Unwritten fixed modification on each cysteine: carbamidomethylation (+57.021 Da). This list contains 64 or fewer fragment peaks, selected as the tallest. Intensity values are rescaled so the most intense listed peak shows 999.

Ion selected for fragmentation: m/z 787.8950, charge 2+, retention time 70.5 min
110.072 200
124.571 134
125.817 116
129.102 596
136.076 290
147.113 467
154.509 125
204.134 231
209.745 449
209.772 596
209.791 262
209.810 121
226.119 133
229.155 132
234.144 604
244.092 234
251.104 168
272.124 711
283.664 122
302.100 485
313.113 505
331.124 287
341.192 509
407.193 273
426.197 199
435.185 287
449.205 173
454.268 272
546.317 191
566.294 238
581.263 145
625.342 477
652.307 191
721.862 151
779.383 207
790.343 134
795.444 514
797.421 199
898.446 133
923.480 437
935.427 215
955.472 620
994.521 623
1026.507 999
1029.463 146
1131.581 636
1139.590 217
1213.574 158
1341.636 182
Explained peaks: 147.113: y1 +K, 234.144: y2 +S, 546.317: y5 +LAQ, 923.480: y8 +FTE, 994.521: y9 +A, 1131.581: y10 +H, 566.294: y10^2+, 244.092: b2 +DQ, 331.124: b3 +S, 581.263: b5 +IH, 652.307: b6 +A, 1029.463: b9 +FTE, 1213.574: b11 +LA, 1341.636: b12 +Q, 129.102: y1-18, 721.862: y13-17^2+, 313.113: b3-18, 426.197: b4-18, 779.383: precursor-17^2+, 449.205: int AFTE, 110.072: Imm-H
ID: DQSIHAFTELAQSK, 0.99
Monoisotopic mass: 1573.7736 Da | Bonds covered: 9 of 13 | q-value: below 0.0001 | Source protein: Paraslipin (BSQ49_10490, A0A3Q8CAJ9) | Neutral mass: 1573.775 Da

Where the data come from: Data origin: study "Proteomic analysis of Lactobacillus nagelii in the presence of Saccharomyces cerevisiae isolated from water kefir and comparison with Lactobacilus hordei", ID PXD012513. Conditions of this sample: organism: Liquorilactobacillus hordei; strain: TMW 1.1822; material: whole culture cells; treatment: none (single culture); time: 10 hour; medium: water kefir medium. Enzymatic digestion was performed using trypsin. Measured on Q Exactive HF (HCD).